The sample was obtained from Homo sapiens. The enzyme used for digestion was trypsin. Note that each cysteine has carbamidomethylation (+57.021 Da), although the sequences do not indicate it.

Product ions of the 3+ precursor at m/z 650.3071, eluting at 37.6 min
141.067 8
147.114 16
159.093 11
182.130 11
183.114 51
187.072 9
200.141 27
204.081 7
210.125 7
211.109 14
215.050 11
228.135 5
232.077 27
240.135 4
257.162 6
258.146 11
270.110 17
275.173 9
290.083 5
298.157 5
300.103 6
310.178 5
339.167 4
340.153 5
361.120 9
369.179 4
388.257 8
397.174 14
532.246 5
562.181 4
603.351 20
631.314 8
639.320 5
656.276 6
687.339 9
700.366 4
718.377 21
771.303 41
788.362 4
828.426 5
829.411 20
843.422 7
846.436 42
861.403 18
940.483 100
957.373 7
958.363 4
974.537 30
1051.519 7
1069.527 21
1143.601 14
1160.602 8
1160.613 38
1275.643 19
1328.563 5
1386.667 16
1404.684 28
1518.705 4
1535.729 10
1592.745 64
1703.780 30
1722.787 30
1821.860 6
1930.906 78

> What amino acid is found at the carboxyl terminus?
K (lysine).

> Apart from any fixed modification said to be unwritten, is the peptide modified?
No reportable modification.

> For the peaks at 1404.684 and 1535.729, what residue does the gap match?
The distance between the peaks is 131.045, which fits the residue mass of methionine (M), 131.040.

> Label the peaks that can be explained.
1592.745 y13, 846.436 y7, 771.303 b7-H2O, 974.537 y8, 1703.780 y14-H2O, 1404.684 y11, 200.141 a2, 718.377 y6, 829.411 y7-NH3, 603.351 y5, 1275.643 y10, 861.403 y14 2+, 1386.667 y11-H2O, 147.114 y1, 397.174 b4-NH3, 211.109 b2-NH3, 159.093 W immonium, 258.146 y2-NH3, 1535.729 y12, 187.072 EG internal, 275.173 y2, 388.257 y3, 1160.602 y9, 210.125 b2-H2O, 957.373 b8-H2O, 257.162 y2-H2O, 656.276 b6-H2O, 340.153 b3-NH3, 828.426 y7-H2O, 228.135 b2, 1328.563 b11-H2O, 958.363 b8-NH3, 788.362 y13-NH3 2+, 700.366 y6-H2O, 339.167 b3-H2O, 1518.705 y12-NH3

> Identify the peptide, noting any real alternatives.
QVEGMEDWKQDSQLQK
Probability: 0.99
Likely co-fragmented peptide: ACEPGVDYVYK (2+, m/z 650.80): 232.077 b2, 310.178 y2, 361.120 b3, 687.339 y5, 940.483 y8, 1069.527 y9